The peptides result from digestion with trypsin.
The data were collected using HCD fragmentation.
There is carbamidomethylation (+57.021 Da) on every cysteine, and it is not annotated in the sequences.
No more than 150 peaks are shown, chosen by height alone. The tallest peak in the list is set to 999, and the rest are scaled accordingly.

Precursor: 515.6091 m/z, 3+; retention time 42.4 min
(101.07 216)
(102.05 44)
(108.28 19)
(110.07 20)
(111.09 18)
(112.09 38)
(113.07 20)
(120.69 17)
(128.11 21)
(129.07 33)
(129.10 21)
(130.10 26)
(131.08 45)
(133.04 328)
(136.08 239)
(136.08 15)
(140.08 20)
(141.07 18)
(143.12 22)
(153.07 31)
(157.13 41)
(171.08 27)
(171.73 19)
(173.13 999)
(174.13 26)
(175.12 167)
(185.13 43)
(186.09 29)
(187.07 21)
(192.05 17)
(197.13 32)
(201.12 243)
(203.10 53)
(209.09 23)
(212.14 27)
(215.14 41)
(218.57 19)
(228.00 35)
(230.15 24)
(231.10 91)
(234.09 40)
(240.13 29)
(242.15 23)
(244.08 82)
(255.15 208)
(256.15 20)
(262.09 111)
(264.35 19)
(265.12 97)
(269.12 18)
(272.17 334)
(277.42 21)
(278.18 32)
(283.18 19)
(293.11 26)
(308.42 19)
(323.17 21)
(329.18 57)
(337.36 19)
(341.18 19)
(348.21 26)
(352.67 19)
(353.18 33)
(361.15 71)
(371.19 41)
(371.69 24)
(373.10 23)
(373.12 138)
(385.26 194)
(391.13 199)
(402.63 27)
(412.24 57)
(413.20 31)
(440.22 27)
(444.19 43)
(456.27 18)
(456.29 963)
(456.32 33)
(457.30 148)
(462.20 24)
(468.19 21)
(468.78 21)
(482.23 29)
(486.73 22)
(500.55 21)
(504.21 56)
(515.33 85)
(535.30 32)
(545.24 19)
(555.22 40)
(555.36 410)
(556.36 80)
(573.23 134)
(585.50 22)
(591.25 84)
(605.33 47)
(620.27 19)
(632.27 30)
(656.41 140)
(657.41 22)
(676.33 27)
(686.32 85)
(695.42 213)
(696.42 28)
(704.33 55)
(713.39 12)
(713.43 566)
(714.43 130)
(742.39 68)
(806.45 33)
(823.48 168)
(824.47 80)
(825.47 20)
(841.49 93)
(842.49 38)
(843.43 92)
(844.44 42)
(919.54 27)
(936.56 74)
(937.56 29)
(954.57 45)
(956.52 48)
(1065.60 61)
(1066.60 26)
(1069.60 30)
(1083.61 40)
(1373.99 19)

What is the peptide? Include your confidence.
SLCTELQGTVAIPR
Confidence: 99%

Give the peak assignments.
  101.07 imm(Q)
  102.05 imm(E)
  112.09 imm(R-NH3)
  133.04 imm(C(cam))
  157.13 internal-AI-CO
  173.13 a2
  174.13 a2 M+1
  175.12 y1
  185.13 internal-AI
  186.09 internal-QG
  201.12 b2
  203.10 internal-TE-CO
  231.10 internal-TE
  234.09 internal-CT-CO
  242.15 internal-LQ
  244.08 internal-CT-H2O
  255.15 y2-NH3
  256.15 y2-NH3 M+1
  262.09 internal-CT
  272.17 y2
  278.18 y5++
  329.18 internal-GTVA
  348.21 y7-H2O++
  353.18 internal-ELQ-H2O
  361.15 b3
  371.19 internal-ELQ
  373.12 internal-CTE-H2O
  385.26 y3
  391.13 internal-CTE
  412.24 y8-H2O++
  444.19 b4-H2O
  456.29 y4
  457.30 y4 M+1
  462.20 b4
  468.78 y9-H2O++
  504.21 internal-LCTE
  555.36 y5
  556.36 y5 M+1
  573.23 b5-H2O
  591.25 b5
  656.41 y6
  657.41 y6 M+1
  676.33 a6
  686.32 b6-H2O
  695.42 y7-H2O
  696.42 y7-H2O M+1
  704.33 b6
  713.43 y7
  714.43 y7 M+1
  823.48 y8-H2O
  841.49 y8
  842.49 y8 M+1
  936.56 y9-H2O
  937.56 y9-H2O M+1
  954.57 y9
  1065.60 y10-H2O
  1083.61 y10
Probably co-isolated: YEALLLTHETSIR (3+, m/z 515.95): b2 293.11, y5 605.33, y6 742.39, y7 843.43, y8 956.52, y9 1069.60